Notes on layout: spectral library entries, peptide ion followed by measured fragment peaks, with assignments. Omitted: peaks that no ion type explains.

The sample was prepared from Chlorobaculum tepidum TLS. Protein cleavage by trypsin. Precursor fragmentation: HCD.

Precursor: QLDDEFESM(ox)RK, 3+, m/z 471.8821
214.155 ... 27.0 "a2", 224.140 ... 13.4 "b2-H2O", 225.124 ... 23.1 "b2-NH3", 237.146 ... 9.2 "y4-CH4SO++", 242.150 ... 8.4 "b2", 269.145 ... 10.5 "y4++", 303.214 ... 12.7 "y2", 324.662 ... 13.5 "y5-H2O++",
333.667 ... 8.2 "y5++", 339.167 ... 17.5 "b3-H2O", 340.150 ... 8.4 "b3-NH3", 342.094 ... 12.1 "DDE-H2O internal", 360.105 ... 36.0 "DDE internal", 375.202 ... 20.4 "y6-CH4SO++", 386.253 ... 14.1 "y3-CH4SO", 392.146 ... 5.8 "DEF internal",
407.201 ... 27.5 "y6++", 450.251 ... 6.4 "y3", 454.195 ... 66.9 "b4-H2O", 455.175 ... 5.7 "b4-NH3", 462.717 ... 26.5 "y7-H2O++", 465.880 ... 14.9 "p-H2O+++", 466.213 ... 19.2 "p-NH3+++", 497.237 ... 15.6 "y8-CH4SO++",
519.276 ... 6.5 "y4-H2O", 529.236 ... 23.3 "y8++", 537.284 ... 69.4 "y4", 554.752 ... 37.4 "y9-CH4SO++", 577.744 ... 9.4 "y9-H2O++", 583.239 ... 100.0 "b5-H2O", 586.751 ... 48.9 "y9++", 602.328 ... 63.6 "y5-CH4SO",
648.315 ... 18.6 "y5-H2O", 666.327 ... 61.7 "y5", 730.307 ... 17.2 "b6-H2O", 749.396 ... 50.4 "y6-CH4SO", 813.399 ... 31.2 "y6", 878.440 ... 12.3 "y7-CH4SO"
ID confidence: 99%

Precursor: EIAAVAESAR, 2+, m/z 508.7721
185.129 ... 14.3 "IA internal", 215.139 ... 77.2 "a2", 225.124 ... 7.7 "b2-H2O", 229.129 ... 3.2 "y2-NH3", 242.150 ... 4.1 "AAV internal", 243.134 ... 14.8 "b2", 296.161 ... 38.6 "b3-H2O", 300.156 ... 6.2 "VAE internal",
313.187 ... 3.5 "AAVA internal", 314.172 ... 8.8 "b3", 316.161 ... 3.4 "y3-NH3", 333.188 ... 13.3 "y3", 367.198 ... 14.1 "b4-H2O", 385.208 ... 2.8 "b4", 462.230 ... 16.1 "y4", 533.268 ... 78.4 "y5",
632.336 ... 48.0 "y6", 703.373 ... 39.2 "y7", 756.402 ... 2.9 "y8-H2O", 774.410 ... 100.0 "y8"
ID confidence: 99%

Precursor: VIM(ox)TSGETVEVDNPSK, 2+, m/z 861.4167
185.092 ... 14.1 "PS internal", 185.165 ... 100.0 "a2", 201.123 ... 6.4 "TV internal", 213.159 ... 62.2 "b2", 216.134 ... 7.8 "y2-H2O", 221.095 ... 21.8 "M(ox)T-CO internal", 229.119 ... 6.7 "VE internal", 231.080 ... 29.5 "M(ox)T-H2O internal",
234.145 ... 11.7 "y2", 249.090 ... 55.7 "M(ox)T internal", 261.127 ... 19.3 "IM(ox) internal", 313.187 ... 17.0 "y3-H2O", 330.166 ... 7.2 "ETV internal", 331.198 ... 96.6 "y3", 360.195 ... 62.5 "b3", 362.175 ... 7.5 "IM(ox)T internal",
375.152 ... 7.2 "TSGE internal", 428.215 ... 16.7 "y4-NH3", 443.233 ... 7.0 "b4-H2O", 445.241 ... 64.3 "y4", 458.188 ... 9.0 "EVDN internal", 543.242 ... 8.1 "y5-NH3", 560.268 ... 61.3 "y5", 659.336 ... 59.2 "y6",
746.337 ... 8.2 "y14-H2O++", 770.371 ... 8.9 "y7-H2O", 788.378 ... 66.9 "y7", 803.365 ... 8.1 "y15-NH3++", 887.447 ... 39.6 "y8", 988.494 ... 60.5 "y9", 1117.540 ... 24.4 "y10", 1156.551 ... 11.2 "y11-H2O",
1174.558 ... 69.5 "y11", 1243.583 ... 13.7 "y12-H2O", 1261.592 ... 74.5 "y12", 1344.627 ... 18.6 "y13-H2O", 1362.641 ... 79.5 "y13", 1445.672 ... 25.5 "y14-CH4SO", 1509.673 ... 9.8 "y14"
ID confidence: 99%